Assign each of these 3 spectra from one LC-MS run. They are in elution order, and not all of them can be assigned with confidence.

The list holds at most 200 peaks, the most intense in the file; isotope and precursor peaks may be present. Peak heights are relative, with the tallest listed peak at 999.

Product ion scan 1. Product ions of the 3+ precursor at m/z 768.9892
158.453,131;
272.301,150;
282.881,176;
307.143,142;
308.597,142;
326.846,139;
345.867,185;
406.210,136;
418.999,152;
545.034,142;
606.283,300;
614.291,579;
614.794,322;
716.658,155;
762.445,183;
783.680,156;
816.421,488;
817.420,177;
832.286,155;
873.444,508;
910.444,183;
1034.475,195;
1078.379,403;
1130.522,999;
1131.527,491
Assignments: 606.283 is y5 | 816.421 is y7 +PI | 873.444 is y8 +G | 1130.522 is y10 +PC(cam) | 614.291 is y11(2+) +P | 1078.379 is b10 | 614.794 is y11(2+)+i | 817.420 is y7+i | 1131.527 is y10+i
Top candidate: DSDKEDEDSGPPC(cam)GPISTNER (very likely, 90%)
Calculated mass: 2303.9448 Da | Intensity explained: 63% | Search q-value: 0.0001 | Measured neutral mass: 2303.946 Da

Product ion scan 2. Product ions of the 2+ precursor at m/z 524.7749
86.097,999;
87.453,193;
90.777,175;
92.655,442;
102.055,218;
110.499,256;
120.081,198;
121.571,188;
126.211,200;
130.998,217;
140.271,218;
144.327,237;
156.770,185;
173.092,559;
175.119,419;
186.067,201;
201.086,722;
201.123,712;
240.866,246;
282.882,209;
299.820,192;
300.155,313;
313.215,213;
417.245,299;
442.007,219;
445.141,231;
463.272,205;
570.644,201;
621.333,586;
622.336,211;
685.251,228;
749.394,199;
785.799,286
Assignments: 175.119 is y1 +R | 417.245 is y3 +IE | 621.333 is y5 +GF | 749.394 is y6 +Q | 201.086 is b2 +AE | 300.155 is b3 +V | 173.092 is a2 | 86.097 is imm L/I | 102.055 is imm E | 120.081 is imm F | 622.336 is y5+i
Top candidate: AEVQGFIER (near certain, 99%)
Calculated mass: 1047.5349 Da | Intensity explained: 46% | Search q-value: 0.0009 | Measured neutral mass: 1047.535 Da

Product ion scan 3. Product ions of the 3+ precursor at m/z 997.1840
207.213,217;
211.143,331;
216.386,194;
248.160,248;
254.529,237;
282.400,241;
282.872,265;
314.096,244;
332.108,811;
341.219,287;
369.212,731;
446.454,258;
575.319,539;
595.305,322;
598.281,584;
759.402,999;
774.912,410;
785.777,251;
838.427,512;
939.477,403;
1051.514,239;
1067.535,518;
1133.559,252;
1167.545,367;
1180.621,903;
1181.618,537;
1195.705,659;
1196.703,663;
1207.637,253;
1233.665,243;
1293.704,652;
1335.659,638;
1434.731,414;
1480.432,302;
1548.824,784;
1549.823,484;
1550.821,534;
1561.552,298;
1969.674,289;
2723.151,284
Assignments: none made
Top candidate: no confident match
Measured neutral mass: 2988.530 Da

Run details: In terms of species, the sample is from Sparus aurata. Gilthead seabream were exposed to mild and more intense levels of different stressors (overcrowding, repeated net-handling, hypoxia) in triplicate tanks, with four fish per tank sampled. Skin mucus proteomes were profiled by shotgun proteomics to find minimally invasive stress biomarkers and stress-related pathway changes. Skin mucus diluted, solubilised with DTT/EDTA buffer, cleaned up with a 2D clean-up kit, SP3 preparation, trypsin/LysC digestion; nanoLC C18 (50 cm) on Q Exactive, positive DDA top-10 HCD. Sample details: material: skin mucus; treatment: hypoxia. Digestion protease: trypsin. What were the spectra measured on? Q Exactive.